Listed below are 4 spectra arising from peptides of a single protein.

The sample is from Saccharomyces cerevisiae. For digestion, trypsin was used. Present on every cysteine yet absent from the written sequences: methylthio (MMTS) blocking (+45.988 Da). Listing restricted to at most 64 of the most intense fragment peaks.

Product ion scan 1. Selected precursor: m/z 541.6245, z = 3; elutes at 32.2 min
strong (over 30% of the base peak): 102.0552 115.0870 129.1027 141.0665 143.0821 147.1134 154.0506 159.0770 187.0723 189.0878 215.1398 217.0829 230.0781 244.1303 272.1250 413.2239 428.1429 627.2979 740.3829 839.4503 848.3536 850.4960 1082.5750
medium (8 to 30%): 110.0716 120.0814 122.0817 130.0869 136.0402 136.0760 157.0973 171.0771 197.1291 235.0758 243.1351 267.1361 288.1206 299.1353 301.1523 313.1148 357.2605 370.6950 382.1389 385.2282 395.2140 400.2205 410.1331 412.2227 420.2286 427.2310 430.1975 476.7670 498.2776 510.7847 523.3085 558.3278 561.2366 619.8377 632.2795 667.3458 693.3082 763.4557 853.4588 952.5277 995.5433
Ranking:
  AAEIGVSGVVLSNHGGR [very high, 99%]
Explained peaks:
mz,ion
102.06,E immonium
110.07,H immonium
115.09,a2+
143.08,b2+
244.13,a3+
272.13,b3+
301.15,internal GVSG
370.70,y7++
420.23,y8++
498.28,y10++
619.84,y13++
627.30,y6+
667.35,b8-H2O+
740.38,y7+
839.45,y8+
995.54,y10+
1082.58,y11+

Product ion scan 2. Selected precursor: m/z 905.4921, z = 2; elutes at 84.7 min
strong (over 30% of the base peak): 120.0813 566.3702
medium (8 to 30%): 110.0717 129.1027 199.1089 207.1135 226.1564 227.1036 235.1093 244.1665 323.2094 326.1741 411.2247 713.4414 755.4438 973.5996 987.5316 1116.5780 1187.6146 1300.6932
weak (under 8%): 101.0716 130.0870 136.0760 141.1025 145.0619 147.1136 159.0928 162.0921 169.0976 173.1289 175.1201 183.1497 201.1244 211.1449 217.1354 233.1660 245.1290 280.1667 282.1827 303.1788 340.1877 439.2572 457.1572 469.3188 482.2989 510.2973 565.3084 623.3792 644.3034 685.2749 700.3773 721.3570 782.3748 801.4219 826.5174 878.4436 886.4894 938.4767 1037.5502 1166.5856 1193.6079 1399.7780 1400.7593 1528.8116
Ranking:
  APIEVLAETMPILEQR [very high, 99%]
Explained peaks:
mz,ion
101.07,Q immonium
141.10,a2+
169.10,b2+
175.12,y1+
282.18,b3+
303.18,y2+
340.19,internal PIE
411.22,b4+
439.26,internal PIEV
482.30,a5+
510.30,b5+
623.38,b6+
755.44,y6+
886.49,y7+
987.53,y8+
1037.55,b10-H2O+
1116.58,y9+
1187.61,y10+
1300.69,y11+
1399.78,y12+
1528.81,y13+

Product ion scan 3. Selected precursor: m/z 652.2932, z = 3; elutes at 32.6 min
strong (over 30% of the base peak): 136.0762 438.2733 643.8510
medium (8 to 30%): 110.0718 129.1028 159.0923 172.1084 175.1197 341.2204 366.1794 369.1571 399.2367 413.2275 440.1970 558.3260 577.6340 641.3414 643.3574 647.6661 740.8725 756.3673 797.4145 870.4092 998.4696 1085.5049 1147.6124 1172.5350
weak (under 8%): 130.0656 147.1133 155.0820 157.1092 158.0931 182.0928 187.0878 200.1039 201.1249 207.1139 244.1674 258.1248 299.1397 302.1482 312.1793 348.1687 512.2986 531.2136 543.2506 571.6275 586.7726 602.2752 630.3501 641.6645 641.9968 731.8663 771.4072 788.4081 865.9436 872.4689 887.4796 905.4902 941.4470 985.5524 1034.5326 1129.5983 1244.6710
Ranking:
  QAWAYYSSGANDEVTHR [very high, 99%]
Explained peaks:
mz,ion
110.07,H immonium
136.08,Y immonium
157.11,y1-H2O+
158.09,y1-NH3+
159.09,W immonium
172.11,a2+
175.12,y1+
182.09,b2-H2O+
200.10,b2+
312.18,y2+
369.16,b3-NH3+
413.23,y3+
440.20,b4-NH3+
512.30,y4+
543.25,y10++
586.77,y11++
602.28,b5-H2O+
641.34,y5+
756.37,y6+
870.41,y7+
941.45,y8+
998.47,y9+
1085.50,y10+
1172.54,y11+

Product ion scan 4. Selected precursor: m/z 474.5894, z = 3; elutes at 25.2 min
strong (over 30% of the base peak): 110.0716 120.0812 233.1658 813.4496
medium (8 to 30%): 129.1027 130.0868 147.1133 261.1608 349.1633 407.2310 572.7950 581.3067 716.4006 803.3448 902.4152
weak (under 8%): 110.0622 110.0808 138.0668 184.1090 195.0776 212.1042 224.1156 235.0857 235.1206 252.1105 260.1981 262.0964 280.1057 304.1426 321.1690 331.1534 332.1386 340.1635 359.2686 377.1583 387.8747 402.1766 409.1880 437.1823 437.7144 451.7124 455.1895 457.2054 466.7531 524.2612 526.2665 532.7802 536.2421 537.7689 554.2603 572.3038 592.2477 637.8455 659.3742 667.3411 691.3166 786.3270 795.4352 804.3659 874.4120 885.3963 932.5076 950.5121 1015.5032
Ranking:
  FLPNHPGGQDVIK [very high, 99%]
Explained peaks:
mz,ion
110.07,H immonium
120.08,F immonium
129.10,y1-H2O+
130.09,y1-NH3+
147.11,y1+
184.11,internal PN-CO
212.10,internal PN
224.12,internal NH-CO
233.17,a2+
235.12,internal HP
252.11,internal NH
260.20,y2+
261.16,b2+
340.16,internal PGGQ
349.16,internal PNH
359.27,y3+
387.87,y11+++
407.23,y8++
455.19,internal PGGQD
466.75,y9-H2O++
524.26,y10-NH3++
532.78,y10++
554.26,internal PGGQDV
572.30,y11-H2O++
572.80,y11-NH3++
581.31,y11++
637.85,y12++
659.37,y6+
716.40,y7+
795.44,y8-H2O+
813.45,y8+
932.51,y9-H2O+
950.51,y9+

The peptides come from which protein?
L-lactate dehydrogenase (cytochrome) (CYB2, P00175).

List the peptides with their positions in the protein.
FLPNHPGGQDVIK (119-131), QAWAYYSSGANDEVTHR (219-235), AAEIGVSGVVLSNHGGR (440-456), APIEVLAETMPILEQR (463-478).

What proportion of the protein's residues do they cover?
The peptides include 63 of the 591 residues of the protein (11%).